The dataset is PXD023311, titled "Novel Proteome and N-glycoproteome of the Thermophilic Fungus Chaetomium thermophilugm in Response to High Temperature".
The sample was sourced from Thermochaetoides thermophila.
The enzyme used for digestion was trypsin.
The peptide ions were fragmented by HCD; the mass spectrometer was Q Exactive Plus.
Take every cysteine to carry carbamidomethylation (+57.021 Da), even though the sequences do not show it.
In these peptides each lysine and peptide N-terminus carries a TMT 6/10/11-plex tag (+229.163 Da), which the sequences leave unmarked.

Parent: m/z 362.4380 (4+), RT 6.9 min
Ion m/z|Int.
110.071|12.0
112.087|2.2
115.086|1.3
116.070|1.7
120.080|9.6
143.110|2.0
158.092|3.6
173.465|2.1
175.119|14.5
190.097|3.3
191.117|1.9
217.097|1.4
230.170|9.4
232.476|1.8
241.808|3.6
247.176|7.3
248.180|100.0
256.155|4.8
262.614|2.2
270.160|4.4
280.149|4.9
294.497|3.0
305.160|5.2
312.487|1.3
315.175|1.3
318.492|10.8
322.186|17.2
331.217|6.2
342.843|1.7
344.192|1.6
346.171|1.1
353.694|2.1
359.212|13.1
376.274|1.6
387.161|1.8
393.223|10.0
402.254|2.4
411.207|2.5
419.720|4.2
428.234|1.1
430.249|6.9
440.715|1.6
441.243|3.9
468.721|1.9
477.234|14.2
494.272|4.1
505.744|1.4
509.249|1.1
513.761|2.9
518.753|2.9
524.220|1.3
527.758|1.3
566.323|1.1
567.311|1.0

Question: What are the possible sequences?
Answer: EAHRDDTAFR (99%)

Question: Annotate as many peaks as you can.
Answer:
175.119,y1 +R
322.186,y2 +F
393.223,y3 +A
494.272,y4 +T
440.715,y7(2+) +RDD
509.249,y8(2+) +H
359.212,b1 +E
430.249,b2 +A
567.311,b3 +H
241.808,b4(3+) +R
419.720,b5(2+) +D
280.149,b5(3+)
477.234,b6(2+) +D
318.492,b6(3+)
527.758,b7(2+) +T
158.092,y1-NH3
305.160,y2-NH3
353.694,b4-NH3(2+)
411.207,b5-NH3(2+)
468.721,b6-NH3(2+)
518.753,b7-H2O(2+)
331.217,a1
402.254,a2
387.161,int. RDD
524.220,int. HRDD
110.071,imm H
112.087,imm R-NH3
120.080,imm F
230.170,tag ion

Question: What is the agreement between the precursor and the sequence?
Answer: +1.0 ppm, based on a calculated m/z of 362.4376.

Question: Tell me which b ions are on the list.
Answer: b1, b2, b3, b4, b5, b6 and b7.

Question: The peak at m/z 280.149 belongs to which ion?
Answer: The peak at m/z 280.149 is the ion b5(3+), which here means the first 5 residues (EAHRD), charge 3+.